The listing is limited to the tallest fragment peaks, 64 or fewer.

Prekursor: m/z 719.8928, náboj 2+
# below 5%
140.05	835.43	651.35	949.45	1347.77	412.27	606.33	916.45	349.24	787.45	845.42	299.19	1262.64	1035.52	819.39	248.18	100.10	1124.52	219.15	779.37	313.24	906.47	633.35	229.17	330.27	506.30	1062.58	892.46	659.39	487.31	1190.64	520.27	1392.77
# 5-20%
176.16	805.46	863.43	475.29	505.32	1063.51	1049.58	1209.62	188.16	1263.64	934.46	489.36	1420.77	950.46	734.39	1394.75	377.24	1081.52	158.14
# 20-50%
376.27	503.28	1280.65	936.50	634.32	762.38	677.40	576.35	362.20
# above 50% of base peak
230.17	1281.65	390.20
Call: [TMT6plex]-C[Carbamidomethyl]IMQTAEK[TMT6plex]
Confidence: secure, 99%
Elemental formula: C55[13C]8H109N13[15N]2O18S2 | Monoisotopic mass: 1437.7726 Da | Mass error: -1.0 ppm | Share of listed intensity explained: 64% | Bonds covered: 7 of 7 | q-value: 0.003 | Protein: Uncharacterized protein (NEMVEDRAFT_v1g243450, A7S7W7) | Species: Nematostella vectensis | Observed mass: 1437.771 Da | Cleavage: one end was not made by the enzyme
Labelled peaks: 230.17: intact tag, 390.20: b1+, 376.27: y1+, 503.28: b2+, 936.50: y6+, 634.32: b3+, 762.38: b4+, 677.40: y4+, 576.35: y3+, 362.20: a1+, 805.46: y5+, 863.43: b5+, 475.29: a2+, 505.32: y2+, 1063.51: b7+, 1049.58: y7+, 934.46: b6+, 734.39: a4+, 835.43: a5+, 606.33: a3+, 916.45: b6-H2O+, 787.45: y5-H2O+, 845.42: b5-H2O+, 1035.52: a7+, 906.47: a6+, 659.39: y4-H2O+, 487.31: y2-H2O+

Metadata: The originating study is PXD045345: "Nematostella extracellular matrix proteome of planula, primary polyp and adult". Derived from Nematostella vectensis. Conditions of this sample: material: decellularized mesoglea (extracellular matrix). Digested with trypsin. Measured on Q Exactive.